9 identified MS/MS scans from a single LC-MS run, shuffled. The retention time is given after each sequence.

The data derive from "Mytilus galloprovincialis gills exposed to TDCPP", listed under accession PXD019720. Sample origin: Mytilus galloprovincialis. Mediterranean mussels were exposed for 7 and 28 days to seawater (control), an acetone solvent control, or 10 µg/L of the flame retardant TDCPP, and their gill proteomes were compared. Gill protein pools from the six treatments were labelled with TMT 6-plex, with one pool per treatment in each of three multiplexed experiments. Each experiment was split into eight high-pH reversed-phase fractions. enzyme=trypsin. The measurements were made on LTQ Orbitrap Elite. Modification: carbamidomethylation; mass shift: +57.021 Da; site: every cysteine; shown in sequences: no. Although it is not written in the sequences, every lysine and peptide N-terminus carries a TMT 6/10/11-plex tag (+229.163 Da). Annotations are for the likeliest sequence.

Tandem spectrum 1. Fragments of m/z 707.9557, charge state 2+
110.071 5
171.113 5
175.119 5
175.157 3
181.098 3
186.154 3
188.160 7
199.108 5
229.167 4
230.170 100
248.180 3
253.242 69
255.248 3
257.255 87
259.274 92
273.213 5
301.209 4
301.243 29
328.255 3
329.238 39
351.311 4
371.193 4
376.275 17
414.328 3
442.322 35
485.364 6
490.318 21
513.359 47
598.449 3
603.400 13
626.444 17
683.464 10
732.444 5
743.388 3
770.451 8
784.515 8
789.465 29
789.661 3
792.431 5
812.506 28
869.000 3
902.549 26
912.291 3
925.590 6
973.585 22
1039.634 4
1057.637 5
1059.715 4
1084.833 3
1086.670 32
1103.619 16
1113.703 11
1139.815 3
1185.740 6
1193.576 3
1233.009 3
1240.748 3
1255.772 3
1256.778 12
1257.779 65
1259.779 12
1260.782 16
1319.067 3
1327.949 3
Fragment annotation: 376.275 [y1 +K]; 490.318 [y2 +N]; 603.400 [y3 +I]; 732.444 [y4 +E]; 789.465 [y5 +G]; 902.549 [y6 +I]; 973.585 [y7 +A]; 1086.670 [y8 +L]; 329.238 [b1 +V]; 442.322 [b2 +L]; 513.359 [b3 +A]; 626.444 [b4 +I]; 683.464 [b5 +G]; 812.506 [b6 +E]; 925.590 [b7 +I]; 1039.634 [b8 +N]; 301.243 [a1]; 414.328 [a2]; 485.364 [a3]; 598.449 [a4]; 784.515 [a6]; 371.193 [internal AIGE]; 230.170 [cleaved tag]
Best match: VLAIGEINK (confidence 0.99)
Recorded at 135.8 min

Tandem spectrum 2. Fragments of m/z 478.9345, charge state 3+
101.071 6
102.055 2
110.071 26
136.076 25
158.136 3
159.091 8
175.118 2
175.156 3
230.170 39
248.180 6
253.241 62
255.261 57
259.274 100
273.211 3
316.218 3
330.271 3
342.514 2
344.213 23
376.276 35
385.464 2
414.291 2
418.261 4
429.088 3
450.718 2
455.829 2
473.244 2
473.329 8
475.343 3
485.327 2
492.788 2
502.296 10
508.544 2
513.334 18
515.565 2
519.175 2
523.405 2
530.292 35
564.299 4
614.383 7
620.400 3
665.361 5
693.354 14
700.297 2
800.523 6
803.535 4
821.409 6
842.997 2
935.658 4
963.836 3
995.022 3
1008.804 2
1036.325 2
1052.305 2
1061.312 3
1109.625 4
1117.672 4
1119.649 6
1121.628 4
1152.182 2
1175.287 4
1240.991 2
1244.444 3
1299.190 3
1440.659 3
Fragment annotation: 376.276 [y1 +K]; 513.334 [y2 +H]; 614.383 [y3 +T]; 344.213 [b1 +N]; 530.292 [b2 +W]; 693.354 [b3 +Y]; 821.409 [b4 +Q]; 316.218 [a1]; 502.296 [a2]; 665.361 [a3]; 101.071 [immonium Q]; 110.071 [immonium H]; 136.076 [immonium Y]; 159.091 [immonium W]; 230.170 [cleaved tag]
Best match: NWYQTHK (confidence 0.99)
Recorded at 69.5 min

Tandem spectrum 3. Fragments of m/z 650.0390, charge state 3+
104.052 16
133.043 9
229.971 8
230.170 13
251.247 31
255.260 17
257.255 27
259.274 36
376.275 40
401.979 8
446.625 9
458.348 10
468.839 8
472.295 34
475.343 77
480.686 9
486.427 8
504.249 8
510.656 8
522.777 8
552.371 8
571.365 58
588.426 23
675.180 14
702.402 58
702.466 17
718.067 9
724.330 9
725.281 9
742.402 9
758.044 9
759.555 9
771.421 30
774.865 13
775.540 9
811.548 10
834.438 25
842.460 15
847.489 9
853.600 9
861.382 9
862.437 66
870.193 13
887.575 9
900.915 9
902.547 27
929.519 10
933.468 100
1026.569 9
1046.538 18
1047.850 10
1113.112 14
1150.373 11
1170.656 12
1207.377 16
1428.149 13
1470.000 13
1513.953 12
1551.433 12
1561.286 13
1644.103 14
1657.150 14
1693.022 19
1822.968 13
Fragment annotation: 376.275 [y1 +K]; 475.343 [y2 +V]; 588.426 [y3 +I]; 702.466 [y4 +N]; 902.547 [y6 +AE]; 472.295 [b2 +EL]; 571.365 [b3 +V]; 702.402 [b4 +M]; 862.437 [b5 +C]; 933.468 [b6 +A]; 834.438 [a5]; 104.052 [immonium M]; 133.043 [immonium C(cam)]; 230.170 [cleaved tag]
Best match: ELVMCAIAENIVK (confidence 0.99)
Recorded at 188.3 min

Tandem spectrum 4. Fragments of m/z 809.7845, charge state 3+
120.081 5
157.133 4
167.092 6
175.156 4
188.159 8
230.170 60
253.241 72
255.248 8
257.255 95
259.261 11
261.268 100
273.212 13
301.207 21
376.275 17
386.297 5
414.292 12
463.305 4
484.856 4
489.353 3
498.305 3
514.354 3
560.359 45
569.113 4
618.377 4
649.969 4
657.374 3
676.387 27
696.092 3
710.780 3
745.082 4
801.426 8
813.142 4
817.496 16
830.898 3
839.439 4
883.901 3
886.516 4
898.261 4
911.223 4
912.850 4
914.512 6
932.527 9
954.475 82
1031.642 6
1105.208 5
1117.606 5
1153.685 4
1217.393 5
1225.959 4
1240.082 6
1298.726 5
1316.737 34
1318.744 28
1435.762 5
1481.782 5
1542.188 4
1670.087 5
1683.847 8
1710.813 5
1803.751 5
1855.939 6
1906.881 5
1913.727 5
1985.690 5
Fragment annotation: 376.275 [y1 +K]; 463.305 [y2 +S]; 560.359 [y3 +P]; 817.496 [y6 +SGL]; 932.527 [y7 +D]; 301.207 [b1 +A]; 414.292 [b2 +L]; 676.387 [b4 +FD]; 954.475 [b6 +YD]; 914.512 [y7-H2O]; 273.212 [a1]; 386.297 [a2]; 657.374 [internal DPSK]; 801.426 [internal PSKDSG]; 120.081 [immonium F]; 230.170 [cleaved tag]
Best match: ALFDYDPSKDSGLPSK (confidence 0.99)
Recorded at 146.2 min

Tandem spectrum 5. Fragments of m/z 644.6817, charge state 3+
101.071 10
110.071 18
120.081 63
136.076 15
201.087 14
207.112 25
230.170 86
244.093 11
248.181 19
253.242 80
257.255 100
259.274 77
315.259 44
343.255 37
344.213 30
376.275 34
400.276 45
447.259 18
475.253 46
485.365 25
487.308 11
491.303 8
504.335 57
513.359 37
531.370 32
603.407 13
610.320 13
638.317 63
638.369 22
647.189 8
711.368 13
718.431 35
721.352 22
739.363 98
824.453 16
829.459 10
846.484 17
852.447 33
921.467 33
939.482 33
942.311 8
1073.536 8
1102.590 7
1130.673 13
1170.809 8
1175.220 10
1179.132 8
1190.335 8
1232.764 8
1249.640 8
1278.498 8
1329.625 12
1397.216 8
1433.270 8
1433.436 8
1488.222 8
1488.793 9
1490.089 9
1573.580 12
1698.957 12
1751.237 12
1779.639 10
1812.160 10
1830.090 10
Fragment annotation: 376.275 [y1 +K]; 504.335 [y2 +Q]; 603.407 [y3 +V]; 718.431 [y4 +D]; 846.484 [y5 +Q]; 344.213 [b1 +N]; 475.253 [b2 +M]; 638.317 [b3 +Y]; 739.363 [b4 +T]; 852.447 [b5 +I]; 939.482 [b6 +S]; 1329.625 [b9 +FQD]; 487.308 [y2-NH3]; 829.459 [y5-NH3]; 721.352 [b4-H2O]; 921.467 [b6-H2O]; 447.259 [a2]; 610.320 [a3]; 711.368 [a4]; 824.453 [a5]; 244.093 [internal QD]; 101.071 [immonium Q]; 120.081 [immonium F]; 136.076 [immonium Y]; 230.170 [cleaved tag]
Best match: NMYTISFQDVQK (confidence 0.99)
Recorded at 147.4 min

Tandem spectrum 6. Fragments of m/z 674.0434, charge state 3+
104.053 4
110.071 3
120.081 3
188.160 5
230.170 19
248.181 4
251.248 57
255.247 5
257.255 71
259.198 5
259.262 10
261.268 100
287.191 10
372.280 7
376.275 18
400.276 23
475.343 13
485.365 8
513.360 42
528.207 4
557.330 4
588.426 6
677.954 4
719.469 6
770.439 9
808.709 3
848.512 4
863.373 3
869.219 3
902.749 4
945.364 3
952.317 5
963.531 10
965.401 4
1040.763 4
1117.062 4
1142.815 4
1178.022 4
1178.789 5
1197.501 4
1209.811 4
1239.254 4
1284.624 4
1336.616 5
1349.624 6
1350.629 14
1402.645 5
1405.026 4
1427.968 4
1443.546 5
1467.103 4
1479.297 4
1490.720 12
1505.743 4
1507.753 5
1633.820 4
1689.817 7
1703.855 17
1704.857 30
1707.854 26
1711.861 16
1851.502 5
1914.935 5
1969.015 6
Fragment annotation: 376.275 [y1 +K]; 475.343 [y2 +V]; 588.426 [y3 +L]; 719.469 [y4 +M]; 848.512 [y5 +E]; 963.531 [y6 +D]; 1507.753 [y10]; 287.191 [b1 +G]; 400.276 [b2 +L]; 513.360 [b3 +I]; 770.439 [b5 +PC]; 1490.720 [y10-NH3]; 1284.624 [b9-NH3]; 259.198 [a1]; 372.280 [a2]; 485.365 [a3]; 104.053 [immonium M]; 230.170 [cleaved tag]
Best match: GLIPCMRDEMLVK (confidence 0.99)
Recorded at 144.0 min

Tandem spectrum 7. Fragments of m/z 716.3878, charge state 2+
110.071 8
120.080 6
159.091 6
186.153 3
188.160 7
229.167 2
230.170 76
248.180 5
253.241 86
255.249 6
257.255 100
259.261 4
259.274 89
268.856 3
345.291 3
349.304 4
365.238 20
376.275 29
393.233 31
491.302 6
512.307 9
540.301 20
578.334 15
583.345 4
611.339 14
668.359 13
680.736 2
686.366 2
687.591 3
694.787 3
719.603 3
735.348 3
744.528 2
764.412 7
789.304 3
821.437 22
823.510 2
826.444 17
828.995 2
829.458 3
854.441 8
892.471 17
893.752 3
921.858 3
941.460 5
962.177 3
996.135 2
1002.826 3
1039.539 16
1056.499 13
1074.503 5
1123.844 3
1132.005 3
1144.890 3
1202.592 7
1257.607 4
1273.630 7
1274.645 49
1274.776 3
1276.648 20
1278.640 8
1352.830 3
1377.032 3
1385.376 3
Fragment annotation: 376.275 [y1 +K]; 491.302 [y2 +D]; 578.334 [y3 +S]; 764.412 [y4 +W]; 821.437 [y5 +G]; 892.471 [y6 +A]; 1039.539 [y7 +F]; 393.233 [b1 +Y]; 540.301 [b2 +F]; 611.339 [b3 +A]; 668.359 [b4 +G]; 854.441 [b5 +W]; 1056.499 [b7 +SD]; 365.238 [a1]; 512.307 [a2]; 583.345 [a3]; 826.444 [a5]; 120.080 [immonium F]; 159.091 [immonium W]; 230.170 [cleaved tag]
Best match: YFAGWSDK (confidence 0.99)
Recorded at 133.1 min

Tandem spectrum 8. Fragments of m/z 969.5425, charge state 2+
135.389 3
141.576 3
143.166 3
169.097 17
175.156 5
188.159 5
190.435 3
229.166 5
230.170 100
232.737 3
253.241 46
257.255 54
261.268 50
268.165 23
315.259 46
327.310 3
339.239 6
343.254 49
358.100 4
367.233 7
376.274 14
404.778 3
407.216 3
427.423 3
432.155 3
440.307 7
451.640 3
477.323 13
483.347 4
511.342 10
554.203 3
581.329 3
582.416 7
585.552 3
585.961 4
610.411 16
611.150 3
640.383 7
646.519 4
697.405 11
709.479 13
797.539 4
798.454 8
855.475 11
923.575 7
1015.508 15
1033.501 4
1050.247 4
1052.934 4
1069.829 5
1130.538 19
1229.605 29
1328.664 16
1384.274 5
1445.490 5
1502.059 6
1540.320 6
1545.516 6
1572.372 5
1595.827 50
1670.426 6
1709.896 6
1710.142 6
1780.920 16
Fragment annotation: 376.274 [y1 +K]; 477.323 [y2 +T]; 640.383 [y3 +Y]; 697.405 [y4 +G]; 798.454 [y5 +T]; 855.475 [y6 +G]; 1015.508 [y7 +C]; 1130.538 [y8 +D]; 1229.605 [y9 +V]; 1328.664 [y10 +V]; 1595.827 [y13 +PAV]; 343.254 [b1 +L]; 440.307 [b2 +P]; 511.342 [b3 +A]; 610.411 [b4 +V]; 709.479 [b5 +V]; 923.575 [b7 +VD]; 315.259 [a1]; 483.347 [a3]; 582.416 [a4]; 169.097 [internal PA]; 268.165 [internal PAV]; 367.233 [internal PAVV]; 432.155 [internal VDCG]; 581.329 [internal PAVVVD]; 230.170 [cleaved tag]
Best match: LPAVVVDCGTGYTK (confidence 0.99)
Recorded at 142.3 min

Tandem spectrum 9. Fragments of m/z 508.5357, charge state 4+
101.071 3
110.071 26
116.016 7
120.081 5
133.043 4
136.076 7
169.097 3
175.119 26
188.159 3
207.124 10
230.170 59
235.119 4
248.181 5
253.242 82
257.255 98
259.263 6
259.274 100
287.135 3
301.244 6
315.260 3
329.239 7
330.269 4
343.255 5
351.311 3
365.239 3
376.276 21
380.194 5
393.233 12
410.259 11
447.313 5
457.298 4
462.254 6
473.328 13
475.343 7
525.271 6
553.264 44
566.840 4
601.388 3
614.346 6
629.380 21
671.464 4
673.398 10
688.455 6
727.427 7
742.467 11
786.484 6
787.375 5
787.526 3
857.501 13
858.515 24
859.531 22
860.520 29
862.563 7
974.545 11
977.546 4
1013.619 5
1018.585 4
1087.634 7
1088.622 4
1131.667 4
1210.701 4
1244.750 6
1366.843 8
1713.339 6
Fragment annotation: 175.119 [y1 +R]; 1018.585 [y7]; 1131.667 [y8 +L]; 1244.750 [y9 +L]; 393.233 [b1 +Y]; 553.264 [b2 +C]; 787.375 [b4 +PH]; 365.239 [a1]; 525.271 [a2]; 110.071 [immonium H]; 133.043 [immonium C(cam)]; 136.076 [immonium Y]; 230.170 [cleaved tag]
Best match: YCPHLLANTAEKR (confidence 0.99)
Recorded at 78.1 min